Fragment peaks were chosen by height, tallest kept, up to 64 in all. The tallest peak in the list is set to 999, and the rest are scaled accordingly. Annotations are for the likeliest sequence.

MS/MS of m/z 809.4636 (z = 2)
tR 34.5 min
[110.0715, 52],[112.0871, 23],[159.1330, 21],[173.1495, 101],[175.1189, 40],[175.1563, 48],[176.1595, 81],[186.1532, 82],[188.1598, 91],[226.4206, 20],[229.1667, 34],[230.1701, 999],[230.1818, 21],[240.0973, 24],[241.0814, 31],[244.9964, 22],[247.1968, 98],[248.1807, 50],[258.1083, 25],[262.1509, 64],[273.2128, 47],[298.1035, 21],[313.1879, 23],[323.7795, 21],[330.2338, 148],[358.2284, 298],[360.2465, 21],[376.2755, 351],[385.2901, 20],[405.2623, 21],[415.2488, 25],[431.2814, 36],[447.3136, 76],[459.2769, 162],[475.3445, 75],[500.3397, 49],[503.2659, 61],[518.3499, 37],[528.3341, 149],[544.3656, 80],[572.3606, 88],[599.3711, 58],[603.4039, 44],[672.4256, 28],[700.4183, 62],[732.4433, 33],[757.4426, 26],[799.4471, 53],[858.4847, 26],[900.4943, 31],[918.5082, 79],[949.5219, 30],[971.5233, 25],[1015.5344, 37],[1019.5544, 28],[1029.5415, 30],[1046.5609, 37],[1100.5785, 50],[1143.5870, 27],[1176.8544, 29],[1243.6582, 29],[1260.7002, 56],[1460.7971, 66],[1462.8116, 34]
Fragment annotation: 230.1701 is intact tag; 330.2338 is a1; 358.2284 is b1; 376.2755 is y1; 431.2814 is a2; 459.2769 is b2; 475.3445 is y2; 544.3656 is a3; 572.3606 is b3; 603.4039 is y3; 672.4256 is a4; 700.4183 is b4; 732.4433 is y4; 757.4426 is b5; 900.4943 is y6-H2O; 918.5082 is y6; 1015.5344 is b7; 1029.5415 is y7-NH3; 1046.5609 is y7; 1143.5870 is b8; 1260.7002 is y9
Match: [TMT6plex]-QTIQGEEQVK[TMT6plex]
Match confidence: almost certain, 99%
Modifications: a TMT 6/10/11-plex tag on the N-terminus and a TMT 6/10/11-plex tag on K10 | Molecular formula: C64[13C]8H122N16[15N]2O23 | Monoisotopic mass: 1616.9139 Da | Explained intensity: 59% | Cleavages seen: 9 of 9 | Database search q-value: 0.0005 | Source protein: MBD domain-containing protein (KIW84_077030, A0A9D5A341) | Protein positions: 687-696 | Organism: Pisum sativum | Neutral mass: 1616.913 Da | Order not fixed by the main ion series: none

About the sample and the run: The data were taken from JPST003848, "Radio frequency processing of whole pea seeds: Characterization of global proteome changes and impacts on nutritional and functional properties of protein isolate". This one is from Lathyrus oleraceus subsp. oleraceus. Experimental condition: material: seed protein isolate. Peptides were produced with trypsin as the protease. Spectra from Q Exactive, fragmentation method HCD.